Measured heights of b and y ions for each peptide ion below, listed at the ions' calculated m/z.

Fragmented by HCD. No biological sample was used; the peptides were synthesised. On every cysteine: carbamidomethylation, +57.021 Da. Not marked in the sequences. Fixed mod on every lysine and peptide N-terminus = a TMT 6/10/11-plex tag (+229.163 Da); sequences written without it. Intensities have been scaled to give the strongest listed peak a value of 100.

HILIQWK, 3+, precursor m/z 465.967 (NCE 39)
pic 834.540 intensité 3.0 = b5,
pic 803.498 intensité 4.0 = y4,
pic 706.481 intensité 13.0 = b4,
pic 690.414 intensité 23.0 = y3,
pic 593.397 intensité 71.0 = b3,
pic 562.355 intensité 66.0 = y2,
pic 480.313 intensité 100.0 = b2,
pic 402.252 intensité 1.0 = y4++,
pic 376.276 intensité 64.0 = y1,
pic 367.229 intensité 91.0 = b1,
pic 353.744 intensité 1.0 = b4++,
pic 297.202 intensité 11.0 = b3++,
pic 240.660 intensité 9.0 = b2++,
pic 184.118 intensité 2.0 = b1++

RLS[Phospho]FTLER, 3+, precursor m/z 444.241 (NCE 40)
pic 665.362 intensité 18.0 = y5,
pic 518.293 intensité 60.0 = y4,
pic 499.355 intensité 13.0 = b2,
pic 457.739 intensité 1.0 = b5++,
pic 417.246 intensité 59.0 = y3,
pic 333.681 intensité 3.0 = b3++,
pic 333.184 intensité 1.0 = y5++,
pic 304.162 intensité 30.0 = y2,
pic 259.650 intensité 2.0 = y4++,
pic 250.181 intensité 5.0 = b2++,
pic 209.126 intensité 2.0 = y3++,
pic 193.639 intensité 73.0 = b1++,
pic 175.119 intensité 100.0 = y1

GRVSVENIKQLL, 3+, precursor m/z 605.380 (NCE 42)
pic 1086.672 intensité 13.1 = y7,
pic 1084.631 intensité 29.5 = b8,
pic 971.547 intensité 47.6 = b7,
pic 957.629 intensité 14.8 = y6,
pic 857.504 intensité 27.9 = b6,
pic 843.586 intensité 13.1 = y5,
pic 785.477 intensité 23.0 = b10++,
pic 764.475 intensité 19.7 = y11++,
pic 730.502 intensité 59.0 = y4,
pic 728.462 intensité 8.2 = b5,
pic 721.448 intensité 55.8 = b9++,
pic 629.393 intensité 14.8 = b4,
pic 542.819 intensité 36.1 = b8++,
pic 486.277 intensité 100.0 = b7++,
pic 443.293 intensité 14.8 = b2,
pic 429.256 intensité 90.2 = b6++,
pic 364.734 intensité 11.5 = b5++,
pic 315.200 intensité 27.9 = b4++,
pic 287.192 intensité 4.9 = b1,
pic 271.684 intensité 4.9 = b3++,
pic 245.186 intensité 16.4 = y2,
pic 222.150 intensité 37.7 = b2++,
pic 132.102 intensité 31.1 = y1

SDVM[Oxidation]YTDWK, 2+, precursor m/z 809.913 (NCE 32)
pic 1187.597 intensité 1.0 = y7,
pic 1088.528 intensité 1.0 = y6,
pic 1057.471 intensité 8.0 = b7,
pic 941.493 intensité 6.0 = y5,
pic 841.396 intensité 2.0 = b5,
pic 778.430 intensité 100.0 = y4,
pic 678.333 intensité 3.0 = b4,
pic 677.382 intensité 6.0 = y3,
pic 562.355 intensité 38.0 = y2,
pic 531.298 intensité 9.0 = b3,
pic 432.229 intensité 23.0 = b2,
pic 376.276 intensité 12.0 = y1,
pic 317.202 intensité 4.0 = b1

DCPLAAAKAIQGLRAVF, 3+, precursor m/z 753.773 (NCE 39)
pic 1473.910 intensité 7.0 = y12,
pic 1402.873 intensité 9.0 = y11,
pic 1331.836 intensité 4.0 = y10,
pic 974.578 intensité 28.0 = y9,
pic 958.061 intensité 20.0 = y16++,
pic 928.476 intensité 12.0 = b7,
pic 903.541 intensité 15.0 = y8,
pic 884.513 intensité 18.0 = b13++,
pic 878.046 intensité 20.0 = y15++,
pic 857.439 intensité 22.0 = b6,
pic 827.971 intensité 24.0 = b12++,
pic 799.460 intensité 19.0 = b11++,
pic 790.457 intensité 18.0 = y7,
pic 786.402 intensité 34.0 = b5,
pic 772.977 intensité 12.0 = y13++,
pic 737.459 intensité 10.0 = y12++,
pic 735.431 intensité 26.0 = b10++,
pic 715.365 intensité 34.0 = b4,
pic 701.940 intensité 10.0 = y11++,
pic 678.889 intensité 60.0 = b9++,
pic 662.398 intensité 19.0 = y6,
pic 643.371 intensité 45.0 = b8++,
pic 605.377 intensité 8.0 = y5,
pic 602.281 intensité 13.0 = b3,
pic 505.228 intensité 81.0 = b2,
pic 492.293 intensité 5.0 = y4,
pic 345.197 intensité 100.0 = b1,
pic 166.086 intensité 13.0 = y1